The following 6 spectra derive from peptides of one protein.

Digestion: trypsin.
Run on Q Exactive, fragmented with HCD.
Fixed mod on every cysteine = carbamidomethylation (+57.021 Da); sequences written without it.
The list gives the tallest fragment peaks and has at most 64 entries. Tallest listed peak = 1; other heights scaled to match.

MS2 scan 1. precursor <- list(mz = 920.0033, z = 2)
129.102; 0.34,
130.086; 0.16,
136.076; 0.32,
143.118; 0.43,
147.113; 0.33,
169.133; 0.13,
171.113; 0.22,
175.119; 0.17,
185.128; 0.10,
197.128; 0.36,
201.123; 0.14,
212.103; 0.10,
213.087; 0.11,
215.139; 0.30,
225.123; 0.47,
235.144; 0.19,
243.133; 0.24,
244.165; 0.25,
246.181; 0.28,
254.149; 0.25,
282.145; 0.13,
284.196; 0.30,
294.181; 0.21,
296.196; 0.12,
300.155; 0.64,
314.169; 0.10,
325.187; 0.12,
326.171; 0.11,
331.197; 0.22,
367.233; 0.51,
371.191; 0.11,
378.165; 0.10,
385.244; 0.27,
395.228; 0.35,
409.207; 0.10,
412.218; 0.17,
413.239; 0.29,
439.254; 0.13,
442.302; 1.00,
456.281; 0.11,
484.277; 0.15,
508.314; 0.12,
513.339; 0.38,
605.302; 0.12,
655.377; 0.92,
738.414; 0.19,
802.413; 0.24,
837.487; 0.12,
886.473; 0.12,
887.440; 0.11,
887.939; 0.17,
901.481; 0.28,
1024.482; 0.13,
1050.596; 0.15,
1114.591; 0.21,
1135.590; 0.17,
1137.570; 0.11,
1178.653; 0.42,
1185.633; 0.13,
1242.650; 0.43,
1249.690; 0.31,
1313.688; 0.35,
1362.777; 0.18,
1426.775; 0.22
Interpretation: ELGILAGANVVM(+15.99)PNLSPK
Estimated confidence: firm, 99%
Interpreted peaks: 129.102 = y1-H2O, 130.086 = y1-NH3, 143.118 = int LG-CO, 147.113 = y1, 171.113 = int LG, 185.128 = int LA, 201.123 = int LS, 212.103 = int PN, 215.139 = a2, 225.123 = b2-H2O, 243.133 = b2, 244.165 = y2, 282.145 = b3-H2O, 284.196 = int LGI, 300.155 = b3, 314.169 = y3-NH3, 325.187 = int PNL, 331.197 = y3, 385.244 = a4, 395.228 = b4-H2O, 412.218 = int PNLS, 413.239 = b4, 508.314 = b5-H2O, 655.377 = y6, 738.414 = y7-CH4SO, 802.413 = y7, 837.487 = y8-CH4SO, 901.481 = y8, 1050.596 = y10-CH4SO, 1114.591 = y10, 1178.653 = y12-CH4SO, 1185.633 = y11, 1242.650 = y12, 1249.690 = y13-CH4SO, 1313.688 = y13, 1362.777 = y14-CH4SO, 1426.775 = y14

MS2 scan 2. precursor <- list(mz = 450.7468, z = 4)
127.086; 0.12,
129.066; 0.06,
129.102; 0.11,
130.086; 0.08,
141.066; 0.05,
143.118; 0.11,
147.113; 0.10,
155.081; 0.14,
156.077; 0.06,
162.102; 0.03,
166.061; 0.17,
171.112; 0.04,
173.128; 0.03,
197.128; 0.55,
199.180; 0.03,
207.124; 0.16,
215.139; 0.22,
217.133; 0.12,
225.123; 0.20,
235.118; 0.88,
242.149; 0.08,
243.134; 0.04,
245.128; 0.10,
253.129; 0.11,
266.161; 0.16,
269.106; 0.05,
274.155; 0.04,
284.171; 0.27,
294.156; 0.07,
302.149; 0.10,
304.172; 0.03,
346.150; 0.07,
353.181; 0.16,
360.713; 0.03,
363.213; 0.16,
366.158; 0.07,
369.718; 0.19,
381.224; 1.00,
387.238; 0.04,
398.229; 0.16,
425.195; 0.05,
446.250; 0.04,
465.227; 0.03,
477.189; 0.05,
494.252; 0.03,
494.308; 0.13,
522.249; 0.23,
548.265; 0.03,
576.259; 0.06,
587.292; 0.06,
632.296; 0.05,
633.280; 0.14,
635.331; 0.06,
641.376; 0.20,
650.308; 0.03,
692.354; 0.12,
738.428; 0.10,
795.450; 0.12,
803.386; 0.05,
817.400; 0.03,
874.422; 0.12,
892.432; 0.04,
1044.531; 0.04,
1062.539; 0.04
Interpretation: ELQPHMVGIGPFIPHK
Estimated confidence: firm, 99%
Interpreted peaks: 127.086 = int GP-CO, 129.102 = y1-H2O, 130.086 = y1-NH3, 143.118 = int GI-CO, 147.113 = y1, 155.081 = int GP, 171.112 = int GI, 207.124 = int PH-CO, 215.139 = a2, 217.133 = int PF-CO, 225.123 = b2-H2O, 235.118 = int PH, 242.149 = int LQ, 243.134 = b2, 245.128 = int PF, 266.161 = y2-H2O, 269.106 = int HM, 284.171 = y2, 302.149 = int GPF, 353.181 = b3-H2O, 363.213 = y3-H2O, 366.158 = int PHM, 369.718 = y6^2+, 381.224 = y3, 398.229 = y7^2+, 425.195 = int HMVG, 465.227 = int PHMV, 494.252 = b9-H2O^2+, 494.308 = y4, 522.249 = int PHMVG, 587.292 = b5-H2O, 635.331 = int PHMVGI, 641.376 = y5, 738.428 = y6, 795.450 = y7, 817.400 = b7-H2O, 874.422 = b8-H2O, 892.432 = b8, 1044.531 = b10-H2O, 1062.539 = b10

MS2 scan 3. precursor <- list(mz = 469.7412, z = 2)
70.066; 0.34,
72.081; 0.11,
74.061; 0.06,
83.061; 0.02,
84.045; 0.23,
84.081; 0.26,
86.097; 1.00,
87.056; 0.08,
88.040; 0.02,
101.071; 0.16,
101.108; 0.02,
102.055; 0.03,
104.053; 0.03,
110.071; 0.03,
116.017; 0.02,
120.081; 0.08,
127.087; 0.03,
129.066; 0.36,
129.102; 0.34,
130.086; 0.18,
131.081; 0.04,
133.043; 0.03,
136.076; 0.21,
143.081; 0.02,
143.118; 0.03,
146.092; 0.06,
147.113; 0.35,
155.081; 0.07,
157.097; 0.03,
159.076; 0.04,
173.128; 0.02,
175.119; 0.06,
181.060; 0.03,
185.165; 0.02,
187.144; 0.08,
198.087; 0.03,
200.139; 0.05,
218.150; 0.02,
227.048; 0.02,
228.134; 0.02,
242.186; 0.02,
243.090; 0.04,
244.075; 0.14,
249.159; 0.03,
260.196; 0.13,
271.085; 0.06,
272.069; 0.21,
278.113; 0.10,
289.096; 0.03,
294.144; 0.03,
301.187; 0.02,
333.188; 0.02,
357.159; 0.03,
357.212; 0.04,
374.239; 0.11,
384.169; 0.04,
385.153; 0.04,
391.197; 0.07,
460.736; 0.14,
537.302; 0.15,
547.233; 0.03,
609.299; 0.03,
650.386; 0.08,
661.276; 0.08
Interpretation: QCLYNLK
Estimated confidence: firm, 99%
Interpreted peaks: 84.045 = Q-NH3 immonium, 84.081 = K-NH3 immonium, 86.097 = L/I immonium, 87.056 = N immonium, 101.071 = a1, 101.108 = K immonium, 129.102 = y1-H2O, 130.086 = y1-NH3, 133.043 = C(cam) immonium, 136.076 = Y immonium, 147.113 = y1, 200.139 = int NL-CO, 228.134 = int NL, 242.186 = y2-H2O, 260.196 = y2, 271.085 = b2-H2O, 272.069 = b2-NH3, 278.113 = int YN, 289.096 = b2, 357.212 = y3-NH3, 374.239 = y3, 384.169 = b3-H2O, 385.153 = b3-NH3, 391.197 = int LYN, 460.736 = prec-H2O^2+, 537.302 = y4, 547.233 = b4-H2O, 650.386 = y5, 661.276 = b5-H2O

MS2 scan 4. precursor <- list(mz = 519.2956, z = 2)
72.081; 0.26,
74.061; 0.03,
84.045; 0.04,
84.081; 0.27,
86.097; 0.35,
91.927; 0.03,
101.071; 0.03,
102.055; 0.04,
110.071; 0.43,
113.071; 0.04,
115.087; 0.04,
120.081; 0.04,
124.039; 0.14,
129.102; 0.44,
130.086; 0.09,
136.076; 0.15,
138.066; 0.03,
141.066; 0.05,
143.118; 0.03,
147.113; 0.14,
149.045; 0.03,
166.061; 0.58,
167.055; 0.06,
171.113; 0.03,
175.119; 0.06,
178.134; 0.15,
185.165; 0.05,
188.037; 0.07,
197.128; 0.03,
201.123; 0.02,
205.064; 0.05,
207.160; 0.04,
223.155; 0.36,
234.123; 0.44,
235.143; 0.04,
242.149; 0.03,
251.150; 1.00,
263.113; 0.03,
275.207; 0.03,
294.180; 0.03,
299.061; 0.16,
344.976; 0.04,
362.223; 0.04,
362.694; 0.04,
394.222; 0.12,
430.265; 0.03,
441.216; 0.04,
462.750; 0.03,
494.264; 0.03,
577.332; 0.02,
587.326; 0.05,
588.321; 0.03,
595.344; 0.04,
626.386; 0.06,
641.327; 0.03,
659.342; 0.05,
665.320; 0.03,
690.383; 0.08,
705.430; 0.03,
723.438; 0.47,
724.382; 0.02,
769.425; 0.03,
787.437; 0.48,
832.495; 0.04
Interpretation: LHPPVM(+15.99)SLK
Estimated confidence: firm, 99%
Interpreted peaks: 72.081 = V immonium, 84.081 = K-NH3 immonium, 86.097 = L/I immonium, 110.071 = H immonium, 129.102 = y1-H2O, 130.086 = y1-NH3, 147.113 = y1, 197.128 = int PV, 201.123 = int SL, 223.155 = a2, 251.150 = b2, 294.180 = int PPV, 362.223 = y7-CH4SO^2+, 394.222 = y7^2+, 430.265 = y4-CH4SO, 441.216 = int PPVM(+15.99), 462.750 = y8^2+, 494.264 = y4, 626.386 = y6-CH4SO, 641.327 = int PPVM(+15.99)SL, 690.383 = y6, 723.438 = y7-CH4SO, 769.425 = y7-H2O, 787.437 = y7

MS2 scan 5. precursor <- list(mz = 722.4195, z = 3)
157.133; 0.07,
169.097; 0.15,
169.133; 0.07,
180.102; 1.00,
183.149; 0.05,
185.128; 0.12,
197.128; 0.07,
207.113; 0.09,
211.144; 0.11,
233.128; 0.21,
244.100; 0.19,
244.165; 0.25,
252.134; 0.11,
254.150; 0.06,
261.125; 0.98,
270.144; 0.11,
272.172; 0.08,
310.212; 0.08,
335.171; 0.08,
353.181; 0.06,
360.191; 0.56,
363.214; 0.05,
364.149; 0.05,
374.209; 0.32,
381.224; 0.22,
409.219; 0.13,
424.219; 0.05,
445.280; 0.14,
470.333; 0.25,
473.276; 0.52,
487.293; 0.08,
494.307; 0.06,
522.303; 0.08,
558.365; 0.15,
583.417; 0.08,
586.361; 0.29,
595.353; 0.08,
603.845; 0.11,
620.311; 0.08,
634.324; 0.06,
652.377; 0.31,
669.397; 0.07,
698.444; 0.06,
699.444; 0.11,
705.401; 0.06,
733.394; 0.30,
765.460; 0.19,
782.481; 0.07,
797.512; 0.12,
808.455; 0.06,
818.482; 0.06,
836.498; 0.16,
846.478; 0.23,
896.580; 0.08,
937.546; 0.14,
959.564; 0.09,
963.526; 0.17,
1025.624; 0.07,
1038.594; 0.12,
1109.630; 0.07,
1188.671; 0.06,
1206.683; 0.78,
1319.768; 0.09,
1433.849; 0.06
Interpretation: LM(+15.99)LPYVLLPATTALGTIHPK
Estimated confidence: firm, 99%
Interpreted peaks: 169.097 = int PA, 183.149 = int LP-CO, 197.128 = b2-CH4SO, 211.144 = int LP, 233.128 = a2, 244.165 = y2, 252.134 = int PAT-H2O, 261.125 = b2, 270.144 = int PAT, 310.212 = b3-CH4SO, 360.191 = int PYV, 363.214 = y3-H2O, 374.209 = b3, 381.224 = y3, 409.219 = int GTIH, 473.276 = int LPYV, 494.307 = y4, 586.361 = int PYVLL, 595.353 = y5, 603.845 = y12^2+, 634.324 = b5, 652.377 = y6, 669.397 = b6-CH4SO, 705.401 = a6, 733.394 = b6, 765.460 = y7, 782.481 = b7-CH4SO, 818.482 = y8-H2O, 836.498 = y8, 846.478 = b7, 937.546 = y9, 959.564 = b8, 1038.594 = y10, 1109.630 = y11, 1188.671 = y12-H2O, 1206.683 = y12, 1319.768 = y13
Probable co-eluting peptide: IASFEVVDIPLIK/2 at m/z 722.43, with 185.128 = b2, 470.333 = y4, 583.417 = y5, 698.444 = y6, 797.512 = y7, 896.580 = y8, 1025.624 = y9

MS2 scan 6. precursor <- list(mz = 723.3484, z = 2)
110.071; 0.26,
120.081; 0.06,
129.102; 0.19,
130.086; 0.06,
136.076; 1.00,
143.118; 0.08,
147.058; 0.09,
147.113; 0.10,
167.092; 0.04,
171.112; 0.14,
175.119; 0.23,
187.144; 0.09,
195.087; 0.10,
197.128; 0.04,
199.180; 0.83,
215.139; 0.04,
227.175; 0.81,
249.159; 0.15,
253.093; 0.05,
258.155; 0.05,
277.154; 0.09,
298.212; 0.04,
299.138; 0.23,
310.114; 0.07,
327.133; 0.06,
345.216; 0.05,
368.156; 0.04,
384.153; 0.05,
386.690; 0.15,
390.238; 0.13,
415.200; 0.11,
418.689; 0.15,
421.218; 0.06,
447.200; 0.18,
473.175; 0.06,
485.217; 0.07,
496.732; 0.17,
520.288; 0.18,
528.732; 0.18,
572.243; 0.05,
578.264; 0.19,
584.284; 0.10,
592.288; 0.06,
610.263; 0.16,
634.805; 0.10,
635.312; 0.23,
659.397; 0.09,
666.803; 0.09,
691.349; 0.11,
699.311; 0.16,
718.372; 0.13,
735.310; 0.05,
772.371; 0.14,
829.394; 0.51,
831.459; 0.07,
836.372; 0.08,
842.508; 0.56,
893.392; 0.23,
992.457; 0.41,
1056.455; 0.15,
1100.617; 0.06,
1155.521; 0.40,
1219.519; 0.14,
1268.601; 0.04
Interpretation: ILYYGHDVYM(+15.99)R
Estimated confidence: firm, 99%
Interpreted peaks: 110.071 = H immonium, 136.076 = Y immonium, 167.092 = int GH-CO, 175.119 = y1, 195.087 = int GH, 199.180 = a2, 227.175 = b2, 249.159 = int LY-CO, 253.093 = int HD, 258.155 = y2-CH4SO, 277.154 = int LY, 299.138 = int YY-CO, 310.114 = int GHD, 327.133 = int YY, 384.153 = int YYG, 386.690 = y6-CH4SO^2+, 390.238 = b3, 415.200 = y7-CH4SO^2+, 418.689 = y6^2+, 421.218 = y3-CH4SO, 447.200 = y7^2+, 473.175 = int YGHD, 485.217 = y3, 496.732 = y8-CH4SO^2+, 520.288 = y4-CH4SO, 528.732 = y8^2+, 578.264 = y9-CH4SO^2+, 584.284 = y4, 610.263 = y9^2+, 634.805 = y10-CH4SO^2+, 635.312 = y5-CH4SO, 666.803 = y10^2+, 691.349 = prec-CH4SO^2+, 699.311 = y5, 772.371 = y6-CH4SO, 829.394 = y7-CH4SO, 836.372 = y6, 893.392 = y7, 992.457 = y8-CH4SO, 1056.455 = y8, 1155.521 = y9-CH4SO, 1219.519 = y9, 1268.601 = y10-CH4SO

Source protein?
Radical SAM domain protein (Cthe_1839, A3DGI1, Acetivibrio thermocellus).

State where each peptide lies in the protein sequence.
ILYYGHDVYMR (49-59), LHPPVMSLK (178-186), QCLYNLK (190-196), ELQPHMVGIGPFIPHK (227-242), LMLPYVLLPATTALGTIHPK (266-285), ELGILAGANVVMPNLSPK (288-305).

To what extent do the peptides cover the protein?
Of 353 residues, they cover 81 (23%).